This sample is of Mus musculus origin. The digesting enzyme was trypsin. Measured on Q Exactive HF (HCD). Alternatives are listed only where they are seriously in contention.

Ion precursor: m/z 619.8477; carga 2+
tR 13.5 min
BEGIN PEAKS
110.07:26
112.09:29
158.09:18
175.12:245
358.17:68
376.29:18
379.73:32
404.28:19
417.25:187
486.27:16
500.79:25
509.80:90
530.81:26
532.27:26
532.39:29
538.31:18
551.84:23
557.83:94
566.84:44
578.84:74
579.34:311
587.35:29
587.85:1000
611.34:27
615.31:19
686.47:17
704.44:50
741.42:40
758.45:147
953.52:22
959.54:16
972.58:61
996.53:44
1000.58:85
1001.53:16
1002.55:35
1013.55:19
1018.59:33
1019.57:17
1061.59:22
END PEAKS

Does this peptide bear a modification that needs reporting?
Yes (a TMTpro tag on the N-terminus and oxidation on M3).

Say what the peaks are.
immonium R-17 at 112.09; y1-17 at 158.09; y1 at 175.12; a1 at 376.29; b1 at 404.28; y3 at 417.25; y4 at 532.27; a2 at 532.39; prec-64(2+) at 587.85; prec-17(2+) at 611.34; y5-64 at 615.31; b4-64 at 758.45; b6-64 at 1000.58

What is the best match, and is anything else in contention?
1) (+304.21)-VRM(+15.99)DLER | 98%

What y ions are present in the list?
y1, y3 and y4.

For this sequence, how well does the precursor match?
Taking 619.8459 as the calculated m/z, the error equals +2.8 ppm.